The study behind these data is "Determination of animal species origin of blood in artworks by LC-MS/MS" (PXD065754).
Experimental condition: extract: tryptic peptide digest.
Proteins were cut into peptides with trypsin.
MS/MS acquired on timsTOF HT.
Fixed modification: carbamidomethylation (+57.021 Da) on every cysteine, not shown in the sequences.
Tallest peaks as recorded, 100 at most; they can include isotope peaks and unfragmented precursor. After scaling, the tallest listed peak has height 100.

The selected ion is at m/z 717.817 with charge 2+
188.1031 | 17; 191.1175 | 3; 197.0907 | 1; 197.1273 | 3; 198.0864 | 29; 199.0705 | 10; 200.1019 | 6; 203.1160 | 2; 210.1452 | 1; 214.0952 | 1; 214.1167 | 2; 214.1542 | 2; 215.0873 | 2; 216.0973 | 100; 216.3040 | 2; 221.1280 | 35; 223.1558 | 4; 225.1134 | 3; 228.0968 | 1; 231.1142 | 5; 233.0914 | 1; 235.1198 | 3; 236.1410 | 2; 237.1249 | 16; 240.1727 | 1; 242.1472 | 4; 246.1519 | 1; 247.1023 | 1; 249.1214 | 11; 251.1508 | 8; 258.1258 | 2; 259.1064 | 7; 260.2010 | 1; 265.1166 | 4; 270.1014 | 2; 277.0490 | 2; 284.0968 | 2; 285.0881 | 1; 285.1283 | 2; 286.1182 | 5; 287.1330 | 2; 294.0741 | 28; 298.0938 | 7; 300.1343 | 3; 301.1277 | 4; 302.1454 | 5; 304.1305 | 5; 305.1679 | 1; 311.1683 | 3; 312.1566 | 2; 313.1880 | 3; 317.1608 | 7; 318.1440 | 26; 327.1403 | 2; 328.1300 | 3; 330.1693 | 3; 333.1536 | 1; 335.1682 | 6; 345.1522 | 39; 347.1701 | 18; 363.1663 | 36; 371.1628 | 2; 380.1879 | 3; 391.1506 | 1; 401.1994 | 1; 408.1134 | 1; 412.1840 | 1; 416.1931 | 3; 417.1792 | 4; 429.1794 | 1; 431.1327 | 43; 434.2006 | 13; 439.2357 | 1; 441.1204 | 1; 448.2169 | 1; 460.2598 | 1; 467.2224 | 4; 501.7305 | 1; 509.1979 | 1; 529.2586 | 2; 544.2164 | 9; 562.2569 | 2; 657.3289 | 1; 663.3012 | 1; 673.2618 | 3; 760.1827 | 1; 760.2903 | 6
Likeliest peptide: NTFAQLSELHCD, 99%
Formula: C60H91N17O22S; Calculated mass: 1433.6245 Da; Share of listed intensity explained: 74%; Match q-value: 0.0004; Observed mass: 1433.619 Da; Residues whose order the peaks leave open: N1-T2, C11-D12
Peak annotations: 216.0973 (b2), 431.1327 (y3), 345.1522 (b3-H2O), 363.1663 (b3), 221.1280 (int(TF-CO)), 198.0864 (b2-H2O), 294.0741 (y2), 347.1701 (int(FAQ)), 188.1031 (a2), 434.2006 (b4), 249.1214 (int(TF)), 199.0705 (b2-NH3), 544.2164 (y4), 251.1508 (int(LH)), 298.0938 (int(HC)), 760.2903 (y6), 335.1682 (a3), 200.1019 (int(AQ)), 231.1142 (int(TF-H2O)), 223.1558 (int(LH-CO)), 417.1792 (b4-NH3), 467.2224 (int(SELH)), 242.1472 (int(QL)), 313.1880 (int(AQL)), 673.2618 (y5), 416.1931 (b4-H2O), 214.1542 (int(QL-CO)), 270.1014 (int(HC-CO)), 562.2569 (b5), 448.2169 (int(TFAQ)), 657.3289 (b6-H2O)